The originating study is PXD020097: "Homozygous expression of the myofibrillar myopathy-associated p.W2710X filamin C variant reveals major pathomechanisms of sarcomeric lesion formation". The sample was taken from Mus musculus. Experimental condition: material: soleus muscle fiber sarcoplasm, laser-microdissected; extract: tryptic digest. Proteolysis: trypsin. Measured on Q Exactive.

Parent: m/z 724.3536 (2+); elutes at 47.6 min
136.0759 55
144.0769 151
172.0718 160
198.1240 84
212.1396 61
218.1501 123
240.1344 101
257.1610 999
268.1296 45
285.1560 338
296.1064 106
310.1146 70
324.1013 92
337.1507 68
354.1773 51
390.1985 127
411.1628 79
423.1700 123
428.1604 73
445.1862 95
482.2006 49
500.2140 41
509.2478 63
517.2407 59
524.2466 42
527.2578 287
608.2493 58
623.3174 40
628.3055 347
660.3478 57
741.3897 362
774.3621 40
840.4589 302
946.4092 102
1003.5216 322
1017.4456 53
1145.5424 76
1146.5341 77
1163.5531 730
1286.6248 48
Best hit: [+57.0215]-NIC[+57.0215]YVITHGDAK, medium, 75%
Fragment assignments: immonium Y (136.0759); a_1 (144.0769); b_1 (172.0718); y_2 (218.1501); a_2 (257.1610); b_2-NH3 (268.1296); b_2 (285.1560); internal-C[+57.0215]Y-CO (296.1064); internal-HGD (310.1146); internal-C[+57.0215]Y (324.1013); y_4 (390.1985); internal-THGD (411.1628); internal-C[+57.0215]YV (423.1700); b_3-NH3 (428.1604); b_3 (445.1862); y_5-H2O (509.2478); y_5 (527.2578); b_4 (608.2493); y_6 (628.3055); y_7 (741.3897); y_8 (840.4589); y_9 (1003.5216); y_10-H2O (1145.5424); y_10-NH3 (1146.5341); y_10 (1163.5531)